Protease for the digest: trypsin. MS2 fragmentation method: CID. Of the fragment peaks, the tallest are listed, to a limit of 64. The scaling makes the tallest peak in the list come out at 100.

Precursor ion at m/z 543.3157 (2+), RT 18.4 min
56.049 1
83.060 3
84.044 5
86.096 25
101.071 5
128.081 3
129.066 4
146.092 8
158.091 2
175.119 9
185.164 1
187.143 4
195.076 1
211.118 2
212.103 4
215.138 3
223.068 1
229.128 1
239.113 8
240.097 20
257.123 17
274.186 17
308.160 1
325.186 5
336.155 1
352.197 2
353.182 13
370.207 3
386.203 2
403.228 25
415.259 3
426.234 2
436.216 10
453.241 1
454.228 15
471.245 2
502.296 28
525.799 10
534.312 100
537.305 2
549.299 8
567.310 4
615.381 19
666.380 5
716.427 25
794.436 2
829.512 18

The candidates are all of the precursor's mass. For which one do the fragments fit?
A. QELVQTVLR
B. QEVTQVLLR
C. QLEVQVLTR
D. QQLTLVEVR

QQLTLVEVR (D).

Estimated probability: 99%
Annotated peaks:
E-H2O immonium: 84.04
L/I immonium: 86.10
a1: 101.07
y1-NH3: 158.09
y1: 175.12
internal LT-CO: 187.14
internal LT: 215.14
a2: 229.13
b2-H2O: 239.11
b2-NH3: 240.10
b2: 257.12
y2: 274.19
b3-H2O: 352.20
b3-NH3: 353.18
b3: 370.21
y3-NH3: 386.20
y3: 403.23
y7 2+: 415.26
b4-H2O: 453.24
b4-NH3: 454.23
y4: 502.30
precursor-H2O 2+: 534.31
b5-NH3: 567.31
y5: 615.38
b6-NH3: 666.38
y6: 716.43
b7-H2O: 794.44
y7: 829.51